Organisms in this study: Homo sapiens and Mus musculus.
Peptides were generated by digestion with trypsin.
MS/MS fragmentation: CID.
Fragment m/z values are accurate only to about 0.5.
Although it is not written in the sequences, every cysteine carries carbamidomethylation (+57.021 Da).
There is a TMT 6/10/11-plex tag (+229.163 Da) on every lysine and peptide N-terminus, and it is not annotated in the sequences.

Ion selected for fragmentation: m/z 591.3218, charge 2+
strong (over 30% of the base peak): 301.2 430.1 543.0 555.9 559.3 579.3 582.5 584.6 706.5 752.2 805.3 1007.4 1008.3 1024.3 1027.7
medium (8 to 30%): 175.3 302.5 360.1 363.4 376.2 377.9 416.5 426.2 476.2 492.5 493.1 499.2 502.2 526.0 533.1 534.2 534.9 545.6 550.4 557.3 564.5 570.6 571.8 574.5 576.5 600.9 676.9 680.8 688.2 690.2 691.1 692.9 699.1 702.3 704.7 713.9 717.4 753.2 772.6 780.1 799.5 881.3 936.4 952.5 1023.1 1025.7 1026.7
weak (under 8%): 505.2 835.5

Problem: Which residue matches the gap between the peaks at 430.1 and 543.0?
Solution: A residue mass of 113.1, that of leucine or isoleucine (L/I), matches the observed gap of 112.9.

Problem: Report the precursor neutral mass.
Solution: 1180.629 Da, i.e. (m/z − 1.00728) × 2.

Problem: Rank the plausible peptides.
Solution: AELYVSDR (confidence 0.98)

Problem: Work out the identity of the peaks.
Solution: 476.2 -> y4; 752.2 -> y6; 881.3 -> y7; 301.2 -> b1; 430.1 -> b2; 543.0 -> b3; 706.5 -> b4; 805.3 -> b5; 1007.4 -> b7; 360.1 -> y3-NH3; 688.2 -> b4-H2O; 582.5 -> p-H2O²⁺; 753.2 -> y6 M+1; 1008.3 -> b7 M+1

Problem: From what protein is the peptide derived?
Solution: Asparagine--tRNA ligase, cytoplasmic (NARS1, O43776, Homo sapiens), residues 4 to 11 (other genes whose proteins hold it: 1).